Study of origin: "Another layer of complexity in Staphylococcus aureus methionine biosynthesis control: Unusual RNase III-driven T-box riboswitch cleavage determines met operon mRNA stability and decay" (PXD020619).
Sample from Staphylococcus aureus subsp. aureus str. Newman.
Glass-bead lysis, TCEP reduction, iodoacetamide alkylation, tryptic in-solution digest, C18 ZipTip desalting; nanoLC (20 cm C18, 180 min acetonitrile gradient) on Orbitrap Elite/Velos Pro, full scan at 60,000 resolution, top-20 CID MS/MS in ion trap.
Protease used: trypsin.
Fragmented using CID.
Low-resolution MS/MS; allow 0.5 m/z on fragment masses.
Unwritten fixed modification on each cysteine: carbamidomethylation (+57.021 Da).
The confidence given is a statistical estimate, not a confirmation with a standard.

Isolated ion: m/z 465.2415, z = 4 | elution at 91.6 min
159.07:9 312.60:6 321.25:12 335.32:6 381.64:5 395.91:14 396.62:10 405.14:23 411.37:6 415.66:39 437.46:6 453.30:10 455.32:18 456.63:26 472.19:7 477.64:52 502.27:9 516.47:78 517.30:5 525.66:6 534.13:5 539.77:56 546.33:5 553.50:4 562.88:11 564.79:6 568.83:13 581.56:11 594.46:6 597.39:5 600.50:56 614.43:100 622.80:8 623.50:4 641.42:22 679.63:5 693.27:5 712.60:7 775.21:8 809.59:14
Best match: QLWWGHQIPAWYHK[+8.0142]
Match confidence: confident, 99%
Next best: none close
Elemental formula: C86[13C]6H120N22[15N]2O18 | Error: +0.8 ppm | Intensity explained: 75% | From protein: Valine--tRNA ligase (valS, A6QHJ8) | Taxon: Staphylococcus aureus | Precursor neutral mass: 1856.937 Da
Labelled peaks:
455.32 y3
641.42 y4
321.25 y4^2
712.60 y5
809.59 y6
594.46 y9^2
622.80 y10^2
415.66 y10^3
477.64 y11^3
539.77 y12^3
614.43 b4
568.83 b13^3
411.37 b3-17
597.39 b4-17
516.47 b8-18^2
600.50 b10-18^2
405.14 b6^2 or y6^2
159.07 imm W